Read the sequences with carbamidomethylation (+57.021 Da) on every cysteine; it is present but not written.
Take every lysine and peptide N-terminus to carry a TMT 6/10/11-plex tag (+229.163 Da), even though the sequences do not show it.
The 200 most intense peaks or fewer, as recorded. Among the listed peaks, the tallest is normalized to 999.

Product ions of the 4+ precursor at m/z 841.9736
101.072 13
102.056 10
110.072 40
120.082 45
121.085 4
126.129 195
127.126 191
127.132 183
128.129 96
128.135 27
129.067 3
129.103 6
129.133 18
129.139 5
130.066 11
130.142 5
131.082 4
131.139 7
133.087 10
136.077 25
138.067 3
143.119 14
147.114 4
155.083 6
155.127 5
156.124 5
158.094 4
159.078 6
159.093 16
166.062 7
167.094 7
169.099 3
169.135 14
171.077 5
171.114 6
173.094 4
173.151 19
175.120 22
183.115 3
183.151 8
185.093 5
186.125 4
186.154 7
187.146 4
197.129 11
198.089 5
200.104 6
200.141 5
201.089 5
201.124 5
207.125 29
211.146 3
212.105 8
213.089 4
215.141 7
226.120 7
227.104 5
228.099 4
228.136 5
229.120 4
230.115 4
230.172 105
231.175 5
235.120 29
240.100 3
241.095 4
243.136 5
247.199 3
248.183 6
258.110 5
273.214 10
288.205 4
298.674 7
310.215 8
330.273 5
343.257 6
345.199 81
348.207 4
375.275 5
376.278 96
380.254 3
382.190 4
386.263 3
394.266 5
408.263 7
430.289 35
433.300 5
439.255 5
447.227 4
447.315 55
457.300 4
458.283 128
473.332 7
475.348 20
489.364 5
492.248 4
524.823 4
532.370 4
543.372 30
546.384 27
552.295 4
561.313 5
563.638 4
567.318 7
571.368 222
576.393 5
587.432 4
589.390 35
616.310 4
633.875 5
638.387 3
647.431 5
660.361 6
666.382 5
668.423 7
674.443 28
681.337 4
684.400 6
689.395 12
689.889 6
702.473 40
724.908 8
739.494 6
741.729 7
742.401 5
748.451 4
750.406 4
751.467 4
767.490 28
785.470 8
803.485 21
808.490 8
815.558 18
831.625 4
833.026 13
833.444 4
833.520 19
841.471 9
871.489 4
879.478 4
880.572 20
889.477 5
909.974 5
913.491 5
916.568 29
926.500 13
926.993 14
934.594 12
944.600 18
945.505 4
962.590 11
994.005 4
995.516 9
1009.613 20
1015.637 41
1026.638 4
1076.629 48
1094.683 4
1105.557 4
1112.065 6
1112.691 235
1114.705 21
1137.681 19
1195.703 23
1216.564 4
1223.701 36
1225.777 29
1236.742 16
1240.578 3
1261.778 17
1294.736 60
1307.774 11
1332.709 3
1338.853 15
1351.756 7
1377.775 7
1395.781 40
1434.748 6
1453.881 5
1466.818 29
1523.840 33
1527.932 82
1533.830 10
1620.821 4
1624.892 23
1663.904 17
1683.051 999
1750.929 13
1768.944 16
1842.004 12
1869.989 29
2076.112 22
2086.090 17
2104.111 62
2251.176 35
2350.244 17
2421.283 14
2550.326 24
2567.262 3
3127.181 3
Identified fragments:
376.278 y1 +K
475.348 y2 +V
589.390 y3 +N
702.473 y4 +L
815.558 y5 +I
944.600 y6 +E
1015.637 y7 +A
1114.705 y8 +V
1261.778 y9 +F
748.451 y11(2+) +PH
587.432 b1 +K
408.263 b4(2+) +GNG
962.590 b5 +F
1076.629 b6 +N
1223.701 b7 +F
1294.736 b8 +A
1395.781 b9 +T
1466.818 b10 +A
1523.840 b11 +G
1624.892 b12 +T
1768.944 b14 +GS
1869.989 b15 +T
2104.111 b17 +PH
2251.176 b18 +F
2350.244 b19 +V
2421.283 b20 +A
2550.326 b21 +E
1377.775 b9-H2O
689.395 b9-H2O(2+)
724.908 b10-H2O(2+)
1663.904 b13-H2O
1750.929 b14-H2O
926.500 b15-H2O(2+)
2086.090 b17-H2O
934.594 a5
1195.703 a7
1842.004 a15
2076.112 a17
212.105 int TAG-H2O
230.115 int TAG
382.190 int PHF
447.227 int FVAE
552.295 int PHFVA
681.337 int PHFVAE
102.056 E immonium
110.072 H immonium
120.082 F immonium
230.172 cleaved tag
126.129 reporter
127.126 reporter
127.132 reporter
128.129 reporter
128.135 reporter
129.133 reporter
129.139 reporter
130.142 reporter
131.139 reporter
121.085 F immonium M+1
231.175 cleaved tag M+1
926.993 b15-H2O(2+) M+1
Suggested sequence: KGNGFNFATAGTGSTPHFVAEILNVK (prob. 99%)
Modifications: only the fixed ones
Calculated mass: 3363.8548 Da
Precursor mass error: +3.1 ppm
Explained intensity: 40%
Bond coverage: 21 of 25
Precursor neutral mass: 3363.865 Da
Order taken from the database: G2-G4, G13-S14, P16-H17

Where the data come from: Organism: Cupriavidus necator H16. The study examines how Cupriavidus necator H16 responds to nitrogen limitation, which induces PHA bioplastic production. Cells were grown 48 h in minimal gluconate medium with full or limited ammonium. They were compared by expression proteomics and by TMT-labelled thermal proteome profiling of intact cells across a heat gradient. Sample conditions: strain: H16; material: cells. enzyme=trypsin. The peptides were measured on Q Exactive. Fragment peaks have been charge-reduced to 1+ wherever their charge could be determined.